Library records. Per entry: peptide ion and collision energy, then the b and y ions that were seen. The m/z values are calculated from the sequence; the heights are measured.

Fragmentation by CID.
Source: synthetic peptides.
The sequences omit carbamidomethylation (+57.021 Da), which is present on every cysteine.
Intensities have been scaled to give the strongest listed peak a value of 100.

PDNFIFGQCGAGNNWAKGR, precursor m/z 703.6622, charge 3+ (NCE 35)
761.85 100% y(14)²⁺
688.32 59% y(13)²⁺
891.93 21% y(16)²⁺
587.28 11% b(5)
474.20 10% b(4)
595.78 10% y(11)²⁺
902.46 8% y(8)
659.81 6% y(12)²⁺
734.35 6% b(6)
327.13 6% b(3)
919.43 4% b(8)
617.35 4% y(5)
845.44 3% y(7)
431.27 3% y(4)
360.24 3% y(3)
515.76 3% y(10)²⁺
731.39 3% y(6)
967.93 3% b(18)²⁺
1190.55 2% y(11)
1030.52 2% y(10)
973.50 2% y(9)
232.14 2% y(2)
451.73 2% y(8)²⁺
213.09 1% b(2)
487.25 1% y(9)²⁺
309.18 1% y(5)²⁺
366.20 1% y(6)²⁺
1079.46 1% b(9)
1136.48 1% b(10)
423.22 1% y(7)²⁺
1375.63 1% y(13)
1207.52 1% b(11)
1264.54 1% b(12)
1492.63 1% b(14)
1749.74 1% b(16)
216.14 1% y(4)²⁺
1318.61 1% y(12)
1635.78 1% y(15)
1522.70 1% y(14)
1378.58 1% b(13)

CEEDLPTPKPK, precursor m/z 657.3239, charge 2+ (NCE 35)
667.41 100% y(6)
780.50 64% y(7)
534.15 57% b(4)
469.31 45% y(4)
1024.57 41% y(9)
895.52 33% y(8)
584.27 29% b(10)²⁺
570.36 21% y(5)
244.17 20% y(2)
290.08 20% b(2)
419.12 19% b(3)
1167.54 18% b(10)
1070.48 11% b(9)
845.33 11% b(7)
577.31 5% y(10)²⁺
512.79 5% y(9)²⁺
372.26 4% y(3)
390.75 4% y(7)²⁺
744.29 3% b(6)
448.27 3% y(8)²⁺
942.39 1% b(8)
1153.61 1% y(10)
334.21 1% y(6)²⁺

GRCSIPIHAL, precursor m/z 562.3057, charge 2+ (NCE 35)
496.76 100% b(9)²⁺
461.19 98% b(4)
461.24 98% b(8)²⁺
784.41 50% b(7)
574.28 23% b(5)
550.33 18% y(5)
340.20 14% y(3)
992.51 3% b(9)
921.47 3% b(8)
533.79 2% y(9)²⁺
453.28 2% y(4)
671.33 2% b(6)
392.71 1% b(7)²⁺
336.17 1% b(6)²⁺
203.14 1% y(2)
910.48 1% y(8)
214.13 1% b(2)
750.45 1% y(7)
374.16 1% b(3)
663.42 1% y(6)
332.21 1% y(6)²⁺

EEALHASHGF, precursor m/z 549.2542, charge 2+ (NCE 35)
655.29 100% y(6)
466.71 90% b(9)²⁺
518.24 72% y(5)
420.21 61% y(8)²⁺
839.42 32% y(8)
328.15 32% y(6)²⁺
438.20 30% b(8)²⁺
447.20 30% y(4)
360.17 21% y(3)
768.38 21% y(7)
580.27 20% b(5)
223.11 18% y(2)
484.73 17% y(9)²⁺
330.13 14% b(3)
651.31 14% b(6)
875.40 12% b(8)
384.69 11% y(7)²⁺
738.34 9% b(7)
259.09 8% b(2)
443.21 6% b(4)
932.42 5% b(9)
166.09 4% y(1)
968.46 1% y(9)
326.16 1% b(6)²⁺

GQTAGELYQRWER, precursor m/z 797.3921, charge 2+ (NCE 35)
525.78 100% y(7)²⁺
1419.67 90% b(12)
490.24 48% y(3)
1290.62 43% b(11)
704.85 36% y(11)²⁺
654.33 35% y(10)²⁺
1104.54 34% b(10)
1050.55 14% y(7)
618.81 13% y(9)²⁺
768.88 13% y(12)²⁺
304.16 11% y(2)
710.34 10% b(12)²⁺
646.34 10% y(4)
469.24 8% y(6)²⁺
937.46 7% y(6)
1408.70 7% y(11)
657.32 6% b(7)
544.24 6% b(6)
287.14 6% b(3)
645.81 5% b(11)²⁺
358.17 4% b(4)
1179.59 3% y(8)
415.19 3% b(5)
948.44 3% b(9)
1236.61 3% y(9)
1307.65 2% y(10)
820.38 2% b(8)
590.30 1% y(8)²⁺

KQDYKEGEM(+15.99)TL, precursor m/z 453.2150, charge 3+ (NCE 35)
613.77 100% b(10)²⁺
372.19 30% b(3)
563.25 13% b(9)²⁺
493.73 4% y(8)²⁺
332.18 3% b(5)²⁺
489.73 3% b(8)²⁺
535.25 3% b(4)
233.15 3% y(2)
396.70 2% b(6)²⁺
425.21 2% b(7)²⁺
132.10 2% y(1)
695.29 1% y(6)
663.35 1% b(5)
380.18 1% y(3)
551.24 1% y(9)²⁺
129.08 1% b(2)²⁺
412.20 1% y(7)²⁺
566.25 1% y(5)
509.23 1% y(4)
268.13 1% b(4)²⁺
257.16 1% b(2)
792.39 1% b(6)
823.39 1% y(7)
978.45 1% b(8)
986.45 1% y(8)
849.41 1% b(7)